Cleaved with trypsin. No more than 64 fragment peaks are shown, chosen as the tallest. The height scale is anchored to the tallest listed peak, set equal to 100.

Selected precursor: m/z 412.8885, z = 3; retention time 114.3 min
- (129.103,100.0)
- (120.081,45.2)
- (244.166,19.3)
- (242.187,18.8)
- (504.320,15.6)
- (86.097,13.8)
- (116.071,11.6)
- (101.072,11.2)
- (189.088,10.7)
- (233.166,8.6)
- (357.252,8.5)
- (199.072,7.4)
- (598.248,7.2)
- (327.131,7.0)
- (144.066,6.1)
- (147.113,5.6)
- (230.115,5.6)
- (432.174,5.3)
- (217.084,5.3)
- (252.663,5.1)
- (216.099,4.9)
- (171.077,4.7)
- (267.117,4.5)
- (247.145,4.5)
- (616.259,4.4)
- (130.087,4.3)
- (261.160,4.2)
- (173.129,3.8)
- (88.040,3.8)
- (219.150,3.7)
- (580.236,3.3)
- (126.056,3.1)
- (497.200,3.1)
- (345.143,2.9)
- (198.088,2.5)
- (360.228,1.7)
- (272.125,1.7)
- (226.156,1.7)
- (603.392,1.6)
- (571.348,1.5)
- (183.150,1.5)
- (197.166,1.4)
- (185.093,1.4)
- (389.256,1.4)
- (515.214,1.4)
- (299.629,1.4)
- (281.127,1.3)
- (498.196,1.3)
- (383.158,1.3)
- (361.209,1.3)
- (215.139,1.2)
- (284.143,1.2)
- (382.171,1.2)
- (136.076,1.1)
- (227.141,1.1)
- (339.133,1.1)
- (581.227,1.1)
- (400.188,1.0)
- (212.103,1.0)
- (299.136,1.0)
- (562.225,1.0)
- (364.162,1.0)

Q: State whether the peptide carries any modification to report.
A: No, nothing to report.

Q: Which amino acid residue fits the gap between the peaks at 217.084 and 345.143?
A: The gap is 128.059, which matches glutamine (Q), residue mass 128.059.

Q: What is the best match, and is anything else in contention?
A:
1. DTQSTTVFLKP 99%

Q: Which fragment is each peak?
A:
86.097: immonium L/I
88.040: a1
101.072: immonium Q
116.071: y1
120.081: immonium F
189.088: a2
198.088: internal-QS-H2O
199.072: b2-H2O
212.103: internal-TQ-H2O
216.099: internal-QS
217.084: b2
219.150: internal-VF-CO
226.156: y2-H2O
227.141: y2-NH3
230.115: internal-TQ
233.166: internal-FL-CO
242.187: internal-LK
244.166: y2
247.145: internal-VF
252.663: y4^2
261.160: internal-FL
327.131: b3-H2O
345.143: b3
357.252: y3
360.228: internal-VFL
389.256: internal-FLK
432.174: b4
504.320: y4
515.214: b5-H2O
603.392: y5
616.259: b6-H2O